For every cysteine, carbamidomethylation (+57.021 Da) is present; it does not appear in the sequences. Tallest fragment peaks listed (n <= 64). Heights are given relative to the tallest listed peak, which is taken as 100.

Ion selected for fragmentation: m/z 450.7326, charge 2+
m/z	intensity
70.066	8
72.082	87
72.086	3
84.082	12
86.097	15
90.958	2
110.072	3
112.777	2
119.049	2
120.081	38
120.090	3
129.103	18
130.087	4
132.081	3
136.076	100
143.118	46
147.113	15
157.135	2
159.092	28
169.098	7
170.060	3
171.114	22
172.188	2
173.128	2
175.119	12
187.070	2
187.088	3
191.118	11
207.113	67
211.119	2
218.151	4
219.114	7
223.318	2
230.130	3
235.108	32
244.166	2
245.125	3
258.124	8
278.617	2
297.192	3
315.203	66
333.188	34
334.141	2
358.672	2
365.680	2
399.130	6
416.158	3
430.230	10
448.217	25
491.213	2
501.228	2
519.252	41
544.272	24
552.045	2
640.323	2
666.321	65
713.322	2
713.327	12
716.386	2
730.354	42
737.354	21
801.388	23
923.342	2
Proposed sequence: VAWNDPAK
Conf.: almost certain
Other candidates: nothing close
Mods: none; Formula: C41H61N11O12; Intensity explained: 43%; Backbone bonds with an ion: 7 of 7; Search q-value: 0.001; Precursor neutral mass: 899.451 Da; Stretches of unproven order: none
Ions assigned: P immonium = 70.07; V immonium = 72.08; K-NH3 immonium = 84.08; y1-H2O = 129.10; y1-NH3 = 130.09; a2 = 143.12; y1 = 147.11; W immonium = 159.09; b2 = 171.11; y2 = 218.15; y3-H2O = 297.19; y3 = 315.20; y6(2+) = 365.68; internal WND = 416.16; y4 = 430.23; y5 = 544.27; y6-NH3 = 713.33; y6 = 730.35; y7 = 801.39

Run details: The biological material was derived from Verticillium dahliae JR2. The digest was prepared with trypsin. Mass spectrometer: Q Exactive HF. Processing: isotope clusters collapsed and converted to charge 1; other peaks left as measured.